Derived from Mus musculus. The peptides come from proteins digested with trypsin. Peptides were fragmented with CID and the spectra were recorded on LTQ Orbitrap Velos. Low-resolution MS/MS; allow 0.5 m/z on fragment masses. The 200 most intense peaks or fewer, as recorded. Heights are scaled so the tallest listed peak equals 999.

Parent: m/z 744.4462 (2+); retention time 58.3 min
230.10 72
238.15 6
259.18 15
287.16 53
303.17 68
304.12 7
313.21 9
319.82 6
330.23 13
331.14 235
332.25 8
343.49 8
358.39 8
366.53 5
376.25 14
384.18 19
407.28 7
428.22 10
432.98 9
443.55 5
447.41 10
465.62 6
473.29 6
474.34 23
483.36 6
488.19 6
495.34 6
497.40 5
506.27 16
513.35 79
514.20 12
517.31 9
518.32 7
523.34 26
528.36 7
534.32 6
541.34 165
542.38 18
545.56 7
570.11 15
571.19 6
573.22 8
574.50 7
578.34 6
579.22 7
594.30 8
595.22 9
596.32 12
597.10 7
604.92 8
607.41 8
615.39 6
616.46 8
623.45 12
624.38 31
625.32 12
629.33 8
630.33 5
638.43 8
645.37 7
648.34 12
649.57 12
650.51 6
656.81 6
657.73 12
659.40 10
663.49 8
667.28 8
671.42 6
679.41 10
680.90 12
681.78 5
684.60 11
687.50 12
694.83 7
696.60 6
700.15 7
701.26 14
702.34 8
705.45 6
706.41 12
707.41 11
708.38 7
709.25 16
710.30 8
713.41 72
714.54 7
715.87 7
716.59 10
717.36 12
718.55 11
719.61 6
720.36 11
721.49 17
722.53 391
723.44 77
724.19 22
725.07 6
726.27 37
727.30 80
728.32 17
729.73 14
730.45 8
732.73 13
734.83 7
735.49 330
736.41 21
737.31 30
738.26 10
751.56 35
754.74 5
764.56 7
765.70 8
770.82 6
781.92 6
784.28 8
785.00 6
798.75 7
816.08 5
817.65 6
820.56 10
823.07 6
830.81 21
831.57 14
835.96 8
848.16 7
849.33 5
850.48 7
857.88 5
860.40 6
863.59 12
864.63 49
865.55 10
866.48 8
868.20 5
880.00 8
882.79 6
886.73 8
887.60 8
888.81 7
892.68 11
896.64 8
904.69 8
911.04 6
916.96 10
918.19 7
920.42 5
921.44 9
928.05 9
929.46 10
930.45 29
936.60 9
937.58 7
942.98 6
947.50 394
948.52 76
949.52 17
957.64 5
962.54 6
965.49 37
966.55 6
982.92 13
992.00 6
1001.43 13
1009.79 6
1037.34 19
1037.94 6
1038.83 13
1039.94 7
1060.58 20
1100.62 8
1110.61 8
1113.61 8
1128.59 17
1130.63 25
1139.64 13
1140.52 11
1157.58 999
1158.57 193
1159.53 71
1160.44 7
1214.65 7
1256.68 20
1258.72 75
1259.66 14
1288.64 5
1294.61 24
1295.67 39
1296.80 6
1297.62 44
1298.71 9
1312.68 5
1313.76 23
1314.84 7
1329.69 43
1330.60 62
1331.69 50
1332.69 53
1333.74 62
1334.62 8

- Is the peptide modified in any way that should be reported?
  Yes, as follows: a TMT 6/10/11-plex tag on the N-terminus.

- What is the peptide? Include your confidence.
  1. (tmt)-TPIPILTYQGR, high, 99%

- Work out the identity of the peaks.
  303.17	a1
331.14	b1
474.34	y8++
513.35	a3
541.34	b3
542.38	b3 M+1
624.38	y5
625.32	y5 M+1
735.49	precursor-H2O++
737.31	y6
738.26	y6 M+1
751.56	b5
864.63	b6
865.55	b6 M+1
930.45	y8-NH3
947.50	y8
948.52	y8 M+1
965.49	b7
966.55	b7 M+1
1060.58	y9
1157.58	y10
1158.57	y10 M+1
1256.68	b9
1295.67	b10-H2O
1296.80	b10-H2O M+1
1313.76	b10
1314.84	b10 M+1